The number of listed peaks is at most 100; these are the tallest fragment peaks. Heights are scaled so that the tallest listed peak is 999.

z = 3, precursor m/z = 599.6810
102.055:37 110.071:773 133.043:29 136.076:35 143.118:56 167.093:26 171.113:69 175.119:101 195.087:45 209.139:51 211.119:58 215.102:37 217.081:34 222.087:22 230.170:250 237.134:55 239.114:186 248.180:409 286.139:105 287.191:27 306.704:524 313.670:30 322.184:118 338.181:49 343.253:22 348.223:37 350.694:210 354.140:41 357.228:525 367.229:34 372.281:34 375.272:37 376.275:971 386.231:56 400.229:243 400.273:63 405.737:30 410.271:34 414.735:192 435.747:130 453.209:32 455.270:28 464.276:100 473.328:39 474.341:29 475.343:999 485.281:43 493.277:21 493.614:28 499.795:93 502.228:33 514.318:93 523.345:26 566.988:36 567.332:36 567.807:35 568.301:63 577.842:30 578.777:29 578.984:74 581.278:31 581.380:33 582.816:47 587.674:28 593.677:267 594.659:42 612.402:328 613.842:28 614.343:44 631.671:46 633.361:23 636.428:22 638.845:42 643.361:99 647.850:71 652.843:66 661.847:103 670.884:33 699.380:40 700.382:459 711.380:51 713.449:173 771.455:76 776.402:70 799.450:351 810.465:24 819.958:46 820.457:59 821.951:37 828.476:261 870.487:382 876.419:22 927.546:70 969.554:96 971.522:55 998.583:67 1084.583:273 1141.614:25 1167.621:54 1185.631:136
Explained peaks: y1+ +K(+229.16) = 376.275, y2+ +V = 475.343, y3+ +H = 612.402, y3++ = 306.704, y4+ +T = 713.449, y4++ = 357.228, y5+ +D = 828.476, y6+ +V = 927.546, y6++ = 464.276, y7+ +A = 998.583, y7++ = 499.795, y9++ +GV = 577.842, y11++ +NE = 699.380, b1+ +(+229.16)-G = 287.191, b2+ +I = 400.273, b3+ +N = 514.318, b4+ +E = 643.361, b5+ +G = 700.382, b6+ +V = 799.450, b7+ +A = 870.487, b8+ +V = 969.554, b9+ +D = 1084.583, b10+ +T = 1185.631, b11++ +H = 661.847, b12++ +V = 711.380, y4-H2O++ = 348.223, y5-H2O+ = 810.465, y5-H2O++ = 405.737, y6-H2O++ = 455.270, y10-H2O++ = 633.361, b10-H2O+ = 1167.621, b11-H2O++ = 652.843, a2+ = 372.281, a6+ = 771.455, prec-H2O+++ = 593.677, int(VA-CO) = 143.118, int(VA) = 171.113, int(HV-CO) = 209.139, int(TH-CO) = 211.119, int(VD) = 215.102, int(DT) = 217.081, int(HV) = 237.134, int(TH) = 239.114, int(EGV) = 286.139, int(THV) = 338.181, int(DTH) = 354.140, int(VDTH) = 453.209, immonium E = 102.055, immonium H = 110.071, intact tag = 230.170
Putative peptide: (+229.16)-GINEGVAVDTHVK(+229.16) [almost certain]
Mods: a TMT 6/10/11-plex tag on the N-terminus and a TMT 6/10/11-plex tag on K13
Monoisotopic mass: 1796.0198 Da
Precursor mass error: +0.8 ppm
Explained intensity: 74%
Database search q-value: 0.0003
Protein: Endonuclease III (nth, A0A6P1ZGH1)
Species: Oceanidesulfovibrio marinus
Measured neutral mass: 1796.021 Da
Stretches of unproven order: none

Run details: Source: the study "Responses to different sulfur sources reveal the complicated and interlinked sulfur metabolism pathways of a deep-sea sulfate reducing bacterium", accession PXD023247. Sample source (organism): Oceanidesulfovibrio marinus. Recorded for this sample: run type: fraction series; strain: CS1; material: cells. Proteins were subjected to digestion with trypsin. Tandem mass spectra were obtained on Q Exactive Plus by means of HCD fragmentation.